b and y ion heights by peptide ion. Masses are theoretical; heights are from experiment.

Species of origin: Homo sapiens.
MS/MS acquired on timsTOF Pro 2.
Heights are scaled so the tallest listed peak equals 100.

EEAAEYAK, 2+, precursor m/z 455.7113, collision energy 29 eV
-----
218.150(14%) "y2"
259.092(15%) "b2"
330.130(3%) "b3"
381.213(63%) "y3"
401.167(6%) "b4"
510.256(60%) "y4"
530.209(2%) "b5"
581.293(79%) "y5"
652.330(100%) "y6"
693.273(1%) "b6"
781.373(15%) "y7"
-----

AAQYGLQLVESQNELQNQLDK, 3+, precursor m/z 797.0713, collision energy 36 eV
-----
262.140(45%) "y2"
271.140(15%) "b3"
375.224(100%) "y3"
434.203(52%) "b4"
491.225(69%) "b5"
503.282(75%) "y4"
604.309(57%) "b6"
615.310(45%) "y10^2"
617.325(75%) "y5"
658.826(51%) "y11^2"
723.347(82%) "y12^2"
732.367(33%) "b7"
745.384(79%) "y6"
845.452(63%) "b8"
858.468(36%) "y7"
987.511(16%) "y8"
1101.553(60%) "y9"
1124.066(55%) "y19^2"
-----

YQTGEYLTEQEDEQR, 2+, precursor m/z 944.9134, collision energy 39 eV
-----
292.129(22%) "b2"
579.241(100%) "b5"
676.290(47%) "y5"
742.304(59%) "b6"
855.388(41%) "b7"
1147.523(67%) "y9"
-----

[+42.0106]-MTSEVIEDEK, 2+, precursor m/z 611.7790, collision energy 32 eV
-----
276.155(26%) "y2"
362.138(19%) "b3"
391.182(11%) "y3"
491.181(23%) "b4"
520.225(41%) "y4"
590.249(11%) "b5"
633.309(100%) "y5"
732.377(90%) "y6"
861.420(43%) "y7"
948.452(13%) "y8"
1049.500(10%) "y9"
-----

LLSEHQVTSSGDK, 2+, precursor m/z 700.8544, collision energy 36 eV
-----
227.175(70%) "b2"
262.140(41%) "y2"
443.250(100%) "b4"
493.225(81%) "y5"
580.309(74%) "b5"
594.273(46%) "y6"
693.341(43%) "y7"
708.367(19%) "b6"
807.436(20%) "b7"
821.400(43%) "y8"
958.459(19%) "y9"
1174.533(43%) "y11"
-----

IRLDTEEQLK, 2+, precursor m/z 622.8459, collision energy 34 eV
-----
260.197(74%) "y2"
383.277(33%) "b3"
388.255(22%) "y3"
498.303(52%) "b4"
517.298(47%) "y4"
599.351(64%) "b5"
646.341(20%) "y5"
728.394(100%) "b6"
747.388(33%) "y6"
857.436(51%) "b7"
862.415(19%) "y7"
975.499(77%) "y8"
985.495(47%) "b8"
1098.579(9%) "b9"
-----

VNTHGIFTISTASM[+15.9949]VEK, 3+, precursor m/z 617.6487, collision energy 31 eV
-----
276.155(29%) "y2"
340.668(41%) "y6^2"
435.727(47%) "b8^2"
452.225(27%) "b4"
491.250(45%) "y9^2"
509.247(25%) "b5"
522.259(28%) "y4"
535.785(19%) "b10^2"
609.291(47%) "y5"
615.308(30%) "y11^2"
622.331(42%) "b6"
680.328(40%) "y6"
769.399(42%) "b7"
781.376(56%) "y7"
868.408(100%) "y8"
870.447(46%) "b8"
876.435(29%) "y16^2"
981.492(26%) "y9"
983.531(19%) "b9"
1070.563(11%) "b10"
-----